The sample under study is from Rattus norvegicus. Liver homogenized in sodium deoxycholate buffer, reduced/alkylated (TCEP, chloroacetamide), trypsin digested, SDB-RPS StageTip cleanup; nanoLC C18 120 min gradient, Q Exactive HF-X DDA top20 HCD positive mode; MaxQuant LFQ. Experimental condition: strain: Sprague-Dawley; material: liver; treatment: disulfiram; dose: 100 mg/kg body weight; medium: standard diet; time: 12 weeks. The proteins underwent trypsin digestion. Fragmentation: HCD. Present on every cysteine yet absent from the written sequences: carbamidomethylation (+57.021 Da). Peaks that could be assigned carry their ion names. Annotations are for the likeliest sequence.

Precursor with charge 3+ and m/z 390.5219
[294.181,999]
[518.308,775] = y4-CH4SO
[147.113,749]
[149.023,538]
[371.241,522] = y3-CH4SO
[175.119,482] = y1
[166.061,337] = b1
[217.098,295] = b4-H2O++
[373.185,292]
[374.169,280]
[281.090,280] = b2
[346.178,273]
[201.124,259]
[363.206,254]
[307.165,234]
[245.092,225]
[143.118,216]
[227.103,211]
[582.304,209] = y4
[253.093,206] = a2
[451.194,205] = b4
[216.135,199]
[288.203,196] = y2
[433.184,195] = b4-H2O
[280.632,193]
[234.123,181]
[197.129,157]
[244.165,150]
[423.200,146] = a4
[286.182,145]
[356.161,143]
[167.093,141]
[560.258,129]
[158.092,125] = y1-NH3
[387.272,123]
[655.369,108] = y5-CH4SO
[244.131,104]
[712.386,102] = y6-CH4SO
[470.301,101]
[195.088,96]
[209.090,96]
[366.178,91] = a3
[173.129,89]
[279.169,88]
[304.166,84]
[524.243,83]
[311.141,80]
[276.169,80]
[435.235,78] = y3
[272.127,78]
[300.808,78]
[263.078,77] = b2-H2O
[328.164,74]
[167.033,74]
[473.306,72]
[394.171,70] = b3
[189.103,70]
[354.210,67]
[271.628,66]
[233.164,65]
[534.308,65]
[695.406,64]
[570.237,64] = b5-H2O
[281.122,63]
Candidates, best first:
1) (+27.99)-HDLGHFM(+15.99)LR [90%]
Mods: formylation on the N-terminus and oxidation on M7; Intensity explained: 37%; Cleavages seen: 8 of 8; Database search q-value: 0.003